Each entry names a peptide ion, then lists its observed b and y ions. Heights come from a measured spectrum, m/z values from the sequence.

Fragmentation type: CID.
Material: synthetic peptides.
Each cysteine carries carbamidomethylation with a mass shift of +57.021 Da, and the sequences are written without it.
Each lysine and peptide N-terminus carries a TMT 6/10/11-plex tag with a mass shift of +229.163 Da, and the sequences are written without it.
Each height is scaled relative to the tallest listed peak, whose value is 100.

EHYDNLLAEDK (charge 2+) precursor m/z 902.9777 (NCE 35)
m/z=359.213, abundance=21, ann=b1
m/z=376.276, abundance=87, ann=y1
m/z=459.279, abundance=8, ann=y6(2+)
m/z=491.303, abundance=25, ann=y2
m/z=496.272, abundance=13, ann=b2
m/z=501.248, abundance=2, ann=b6(2+)
m/z=620.345, abundance=13, ann=y3
m/z=659.335, abundance=15, ann=b3
m/z=691.382, abundance=33, ann=y4
m/z=715.344, abundance=6, ann=b10(2+)
m/z=723.875, abundance=17, ann=y10(2+)
m/z=774.362, abundance=100, ann=b4
m/z=804.466, abundance=31, ann=y5
m/z=888.405, abundance=12, ann=b5
m/z=917.551, abundance=12, ann=y6
m/z=1001.489, abundance=17, ann=b6
m/z=1031.593, abundance=81, ann=y7
m/z=1114.573, abundance=25, ann=b7
m/z=1146.620, abundance=17, ann=y8
m/z=1185.610, abundance=17, ann=b8
m/z=1309.684, abundance=19, ann=y9
m/z=1314.653, abundance=19, ann=b9
m/z=1429.680, abundance=65, ann=b10
m/z=1446.743, abundance=13, ann=y10

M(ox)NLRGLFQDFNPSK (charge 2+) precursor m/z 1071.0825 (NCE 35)
m/z=376.276, abundance=9, ann=y1
m/z=377.206, abundance=2, ann=b1
m/z=463.308, abundance=1, ann=y2
m/z=560.361, abundance=38, ann=y3
m/z=604.333, abundance=1, ann=b3
m/z=606.317, abundance=1, ann=y8(2+)
m/z=674.403, abundance=11, ann=y4
m/z=760.434, abundance=9, ann=b4
m/z=769.420, abundance=1, ann=y11(2+)
m/z=791.406, abundance=3, ann=b11(2+)
m/z=817.455, abundance=2, ann=b5
m/z=821.472, abundance=100, ann=y5
m/z=825.962, abundance=4, ann=y12(2+)
m/z=839.932, abundance=2, ann=b12(2+)
m/z=882.983, abundance=2, ann=y13(2+)
m/z=883.448, abundance=6, ann=b13(2+)
m/z=930.539, abundance=2, ann=b6
m/z=936.499, abundance=9, ann=y6
m/z=1077.608, abundance=1, ann=b7
m/z=1205.666, abundance=4, ann=b8
m/z=1211.626, abundance=4, ann=y8
m/z=1320.693, abundance=51, ann=b9
m/z=1324.710, abundance=2, ann=y9
m/z=1381.731, abundance=10, ann=y10
m/z=1467.762, abundance=4, ann=b10
m/z=1537.832, abundance=2, ann=y11
m/z=1581.805, abundance=17, ann=b11
m/z=1650.917, abundance=2, ann=y12
m/z=1764.959, abundance=1, ann=y13
m/z=1765.889, abundance=4, ann=b13

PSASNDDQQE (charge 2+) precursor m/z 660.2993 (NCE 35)
m/z=276.119, abundance=26, ann=y2
m/z=404.178, abundance=13, ann=y3
m/z=414.255, abundance=9, ann=b2
m/z=485.292, abundance=20, ann=b3
m/z=519.205, abundance=22, ann=y4
m/z=572.324, abundance=17, ann=b4
m/z=634.231, abundance=46, ann=y5
m/z=686.367, abundance=24, ann=b5
m/z=748.274, abundance=4, ann=y6
m/z=801.394, abundance=54, ann=b6
m/z=835.306, abundance=4, ann=y7
m/z=906.344, abundance=11, ann=y8
m/z=916.421, abundance=80, ann=b7
m/z=993.376, abundance=2, ann=y9
m/z=1044.479, abundance=100, ann=b8
m/z=1172.538, abundance=4, ann=b9

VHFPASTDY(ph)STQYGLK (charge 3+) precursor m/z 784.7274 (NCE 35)
m/z=233.652, abundance=1, ann=b2(2+)
m/z=329.239, abundance=3, ann=b1
m/z=355.713, abundance=2, ann=b4(2+)
m/z=376.276, abundance=51, ann=y1
m/z=391.232, abundance=8, ann=b5(2+)
m/z=419.255, abundance=4, ann=y5(2+)
m/z=466.298, abundance=7, ann=b2
m/z=469.779, abundance=2, ann=y6(2+)
m/z=485.271, abundance=1, ann=b7(2+)
m/z=489.360, abundance=25, ann=y2
m/z=513.295, abundance=2, ann=y7(2+)
m/z=542.785, abundance=20, ann=b8(2+)
m/z=546.381, abundance=91, ann=y3
m/z=613.366, abundance=18, ann=b3
m/z=634.810, abundance=4, ann=y8(2+)
m/z=664.300, abundance=35, ann=b9(2+)
m/z=692.323, abundance=4, ann=y9(2+)
m/z=707.816, abundance=13, ann=b10(2+)
m/z=709.445, abundance=83, ann=y4
m/z=710.419, abundance=48, ann=b4
m/z=742.847, abundance=10, ann=y10(2+)
m/z=758.340, abundance=41, ann=b11(2+)
m/z=821.882, abundance=5, ann=y12(2+)
m/z=822.369, abundance=90, ann=b12(2+)
m/z=837.503, abundance=22, ann=y5
m/z=868.488, abundance=6, ann=b6
m/z=870.408, abundance=11, ann=y13(2+)
m/z=903.901, abundance=100, ann=b13(2+)
m/z=932.411, abundance=37, ann=b14(2+)
m/z=938.551, abundance=9, ann=y6
m/z=943.942, abundance=3, ann=y14(2+)
m/z=969.536, abundance=3, ann=b7
m/z=988.953, abundance=58, ann=b15(2+)
m/z=1012.472, abundance=3, ann=y15(2+)
m/z=1025.583, abundance=11, ann=y7
m/z=1084.562, abundance=2, ann=b8
m/z=1268.613, abundance=4, ann=y8
m/z=1327.592, abundance=3, ann=b9
m/z=1414.624, abundance=6, ann=b10
m/z=1515.672, abundance=1, ann=b11

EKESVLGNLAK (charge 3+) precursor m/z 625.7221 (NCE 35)
m/z=188.642, abundance=1, ann=y1(2+)
m/z=359.213, abundance=7, ann=b1
m/z=376.276, abundance=35, ann=y1
m/z=422.776, abundance=21, ann=y6(2+)
m/z=447.313, abundance=86, ann=y2
m/z=466.776, abundance=35, ann=b4(2+)
m/z=515.827, abundance=5, ann=y8(2+)
m/z=516.310, abundance=85, ann=b5(2+)
m/z=560.397, abundance=24, ann=y3
m/z=572.853, abundance=75, ann=b6(2+)
m/z=601.363, abundance=58, ann=b7(2+)
m/z=658.385, abundance=100, ann=b8(2+)
m/z=674.440, abundance=22, ann=y4
m/z=714.927, abundance=88, ann=b9(2+)
m/z=731.461, abundance=59, ann=y5
m/z=750.445, abundance=33, ann=b10(2+)
m/z=758.977, abundance=17, ann=y10(2+)
m/z=844.545, abundance=36, ann=y6
m/z=845.513, abundance=7, ann=b3
m/z=932.545, abundance=2, ann=b4
m/z=943.614, abundance=5, ann=y7
m/z=1030.646, abundance=6, ann=y8
m/z=1031.614, abundance=6, ann=b5
m/z=1144.698, abundance=4, ann=b6
m/z=1201.719, abundance=2, ann=b7
m/z=1315.762, abundance=1, ann=b8
m/z=1499.883, abundance=1, ann=b10

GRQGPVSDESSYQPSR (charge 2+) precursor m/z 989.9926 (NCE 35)
m/z=359.204, abundance=4, ann=y3
m/z=443.293, abundance=6, ann=b2
m/z=487.262, abundance=3, ann=y4
m/z=513.780, abundance=4, ann=b8(2+)
m/z=571.351, abundance=2, ann=b3
m/z=578.301, abundance=1, ann=b9(2+)
m/z=621.817, abundance=1, ann=b10(2+)
m/z=628.373, abundance=2, ann=b4
m/z=650.326, abundance=3, ann=y5
m/z=665.333, abundance=1, ann=b11(2+)
m/z=737.358, abundance=5, ann=y6
m/z=746.865, abundance=4, ann=b12(2+)
m/z=810.894, abundance=17, ann=b13(2+)
m/z=824.494, abundance=35, ann=b6
m/z=846.900, abundance=3, ann=y15(2+)
m/z=859.421, abundance=1, ann=b14(2+)
m/z=902.937, abundance=8, ann=b15(2+)
m/z=911.526, abundance=9, ann=b7
m/z=953.432, abundance=93, ann=y8
m/z=1026.553, abundance=100, ann=b8
m/z=1068.459, abundance=5, ann=y9
m/z=1155.596, abundance=20, ann=b9
m/z=1242.628, abundance=2, ann=b10
m/z=1329.660, abundance=2, ann=b11
m/z=1351.612, abundance=5, ann=y12
m/z=1408.634, abundance=11, ann=y13
m/z=1492.723, abundance=5, ann=b12
m/z=1536.693, abundance=5, ann=y14
m/z=1620.781, abundance=14, ann=b13
m/z=1804.866, abundance=5, ann=b15

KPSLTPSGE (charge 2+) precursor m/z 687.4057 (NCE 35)
m/z=292.114, abundance=5, ann=y3
m/z=389.167, abundance=67, ann=y4
m/z=442.802, abundance=30, ann=b4(2+)
m/z=490.214, abundance=15, ann=y5
m/z=493.326, abundance=71, ann=b5(2+)
m/z=541.852, abundance=4, ann=b6(2+)
m/z=585.368, abundance=55, ann=b7(2+)
m/z=587.428, abundance=100, ann=b1
m/z=603.298, abundance=1, ann=y6
m/z=613.879, abundance=54, ann=b8(2+)
m/z=771.513, abundance=5, ann=b3
m/z=787.383, abundance=44, ann=y8
m/z=884.597, abundance=26, ann=b4
m/z=985.645, abundance=100, ann=b5